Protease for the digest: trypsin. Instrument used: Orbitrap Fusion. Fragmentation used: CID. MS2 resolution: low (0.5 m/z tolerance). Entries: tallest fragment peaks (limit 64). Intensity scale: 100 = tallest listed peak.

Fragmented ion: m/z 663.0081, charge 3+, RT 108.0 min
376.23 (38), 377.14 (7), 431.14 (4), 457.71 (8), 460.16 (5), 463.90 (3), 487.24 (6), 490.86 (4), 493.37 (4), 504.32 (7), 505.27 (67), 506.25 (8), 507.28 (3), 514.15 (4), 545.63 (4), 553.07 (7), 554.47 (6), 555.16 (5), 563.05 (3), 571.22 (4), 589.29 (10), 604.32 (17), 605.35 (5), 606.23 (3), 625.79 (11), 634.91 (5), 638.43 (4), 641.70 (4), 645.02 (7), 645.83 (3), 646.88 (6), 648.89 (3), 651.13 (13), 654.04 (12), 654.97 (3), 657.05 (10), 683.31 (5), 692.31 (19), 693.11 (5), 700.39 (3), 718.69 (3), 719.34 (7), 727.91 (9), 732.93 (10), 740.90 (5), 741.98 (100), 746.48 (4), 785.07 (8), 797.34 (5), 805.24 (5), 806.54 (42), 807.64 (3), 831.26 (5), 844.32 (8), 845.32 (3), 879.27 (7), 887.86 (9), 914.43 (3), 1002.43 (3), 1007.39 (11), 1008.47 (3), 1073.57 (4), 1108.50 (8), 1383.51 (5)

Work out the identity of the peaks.
376.23: y1 +K(tmt) | 505.27: y2 +E | 604.32: y3 +V | 719.34: y4 +D | 490.86: y6^2+ +TC(cam) | 571.22: b3 +(tmt)-LLD | 844.32: b6 +GSE | 1007.39: b7 +Y | 504.32: b7^2+ | 1108.50: b8 +T | 634.91: b9^2+ +C(cam) | 1383.51: b10 +D | 692.31: b10^2+ | 741.98: b11^2+ +V | 806.54: b12^2+ +E | 487.24: y2-H2O | 625.79: b9-H2O^2+ | 732.93: b11-H2O^2+ | 797.34: b12-H2O^2+ | 657.05: p-H2O^3+ | 377.14: y1 M+1 | 506.25: y2 M+1 | 605.35: y3 M+1 | 845.32: b6 M+1 | 1008.47: b7 M+1

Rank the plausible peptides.
(tmt)-LLDGSEYTC(cam)DVEK(tmt)
Estimated probability: 99%

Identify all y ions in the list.
y1, y2, y3, y4 and y6.

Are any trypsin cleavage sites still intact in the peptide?
There are none.